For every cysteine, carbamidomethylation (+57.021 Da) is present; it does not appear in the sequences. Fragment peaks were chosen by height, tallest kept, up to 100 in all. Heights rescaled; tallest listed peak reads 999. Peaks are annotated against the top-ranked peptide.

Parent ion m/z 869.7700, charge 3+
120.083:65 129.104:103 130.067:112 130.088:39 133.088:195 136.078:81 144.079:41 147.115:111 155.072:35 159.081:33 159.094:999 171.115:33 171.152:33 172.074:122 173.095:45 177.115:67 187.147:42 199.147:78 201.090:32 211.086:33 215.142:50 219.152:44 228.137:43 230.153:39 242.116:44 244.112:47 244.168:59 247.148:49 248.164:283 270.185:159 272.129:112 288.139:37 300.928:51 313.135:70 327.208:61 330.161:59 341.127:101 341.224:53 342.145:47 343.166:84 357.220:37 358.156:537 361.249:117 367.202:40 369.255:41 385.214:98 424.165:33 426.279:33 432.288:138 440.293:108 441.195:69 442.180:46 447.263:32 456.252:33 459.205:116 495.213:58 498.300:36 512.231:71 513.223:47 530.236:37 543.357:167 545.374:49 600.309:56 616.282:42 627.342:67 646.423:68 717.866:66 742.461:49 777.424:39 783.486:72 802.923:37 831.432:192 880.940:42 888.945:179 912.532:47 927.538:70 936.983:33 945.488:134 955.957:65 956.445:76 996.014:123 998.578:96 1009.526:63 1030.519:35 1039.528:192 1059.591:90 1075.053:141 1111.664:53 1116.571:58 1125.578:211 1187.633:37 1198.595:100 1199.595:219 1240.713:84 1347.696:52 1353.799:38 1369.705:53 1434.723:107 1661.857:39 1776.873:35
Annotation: y1 (147.115) | y2 (248.164) | y3 (361.249) | y4 (432.288) | y5 (545.374) | y6 (646.423) | y7 (783.486) | y8 (912.532) | y9 (1059.591) | y11 (1347.696) | y12 (1434.723) | y12^2 (717.866) | y14^2 (802.923) | y15 (1661.857) | y15^2 (831.432) | y16 (1776.873) | y16^2 (888.945) | y17^2 (945.488) | y18^2 (996.014) | y19^2 (1039.528) | y20^2 (1075.053) | y21^2 (1125.578) | b2 (172.074) | b3 (358.156) | b4 (459.205) | y1-18 (129.104) | y1-17 (130.088) | y2-18 (230.153) | y17-17^2 (936.983) | y19-18^2 (1030.519) | y21-18^2 (1116.571) | b3-17 (341.127) | b4-18 (441.195) | b4-17 (442.180) | b5-18 (512.231) | a2 (144.079) | a3 (330.161) | internal GL (171.115) | internal TA (173.095) | internal TI-28 (187.147) | internal TI (215.142) | internal GGL (228.137) | internal GW (244.112) | internal WT (288.139) | internal IDGG (343.166) | Imm-F (120.083) | Imm-W (159.094)
Putative IDs:
- NGWTASTIDGGLSCQFEHTLAITK (prob. 0.99)
Modifications: only the fixed ones
Monoisotopic mass: 2606.2435 Da
Precursor error: +17.1 ppm
Intensity explained: 61%
Source protein: Methionine aminopeptidase (mapA, A0A2X0QEF2)
Species: Brochothrix thermosphacta

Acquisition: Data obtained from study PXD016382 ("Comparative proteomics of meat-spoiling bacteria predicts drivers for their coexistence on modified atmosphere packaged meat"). Sample conditions: material: bacterial cells; medium: meat simulation medium; time: exponential growth phase. Protease used: trypsin. Instrument and fragmentation method: Q Exactive HF-X, HCD.